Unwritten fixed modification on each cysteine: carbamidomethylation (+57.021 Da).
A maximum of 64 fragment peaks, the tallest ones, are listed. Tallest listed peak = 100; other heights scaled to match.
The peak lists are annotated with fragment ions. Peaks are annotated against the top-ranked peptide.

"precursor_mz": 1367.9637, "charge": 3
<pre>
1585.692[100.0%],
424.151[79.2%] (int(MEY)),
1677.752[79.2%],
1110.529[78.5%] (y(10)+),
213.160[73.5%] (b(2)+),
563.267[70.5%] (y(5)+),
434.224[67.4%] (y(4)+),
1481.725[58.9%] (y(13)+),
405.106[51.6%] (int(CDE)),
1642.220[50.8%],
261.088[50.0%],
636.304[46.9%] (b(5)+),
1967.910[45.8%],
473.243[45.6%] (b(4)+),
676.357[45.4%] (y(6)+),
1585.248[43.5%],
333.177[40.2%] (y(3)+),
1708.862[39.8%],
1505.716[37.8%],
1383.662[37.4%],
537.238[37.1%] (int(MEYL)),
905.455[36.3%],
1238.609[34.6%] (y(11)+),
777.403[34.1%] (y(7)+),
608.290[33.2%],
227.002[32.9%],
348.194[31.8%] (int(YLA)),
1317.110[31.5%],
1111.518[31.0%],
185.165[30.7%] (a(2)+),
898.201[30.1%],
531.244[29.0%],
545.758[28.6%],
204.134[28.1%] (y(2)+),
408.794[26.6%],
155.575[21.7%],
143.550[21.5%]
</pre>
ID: LVMEYLAICDECYITEMEMLLNEKGEFTIETEGK - 0.90
Modifications: only the fixed ones
Elemental formula: C178H281N39O61S5
Theoretical neutral mass: 4100.8689 Da
Error: +0.1 ppm
Share of listed intensity explained: 51%
From protein: Glycine--tRNA ligase (GARS1, P41250)
Organism: Homo sapiens
Neutral mass: 4100.869 Da
Order not shown by the fragments: L1-V2, M3-E4, L6-L21, N22-E23, G25-F27, G33-K34

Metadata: In terms of species, the sample is from Homo sapiens. Experimental condition: strain: HepG2; material: cells; genotype: ectopic expression of FLAG-tagged insulin receptor; extract: anti-FLAG immunoprecipitate of insulin receptor, on-bead trypsin digest. Digestion protease: trypsin. Instrument and fragmentation method: Orbitrap Fusion Lumos, HCD.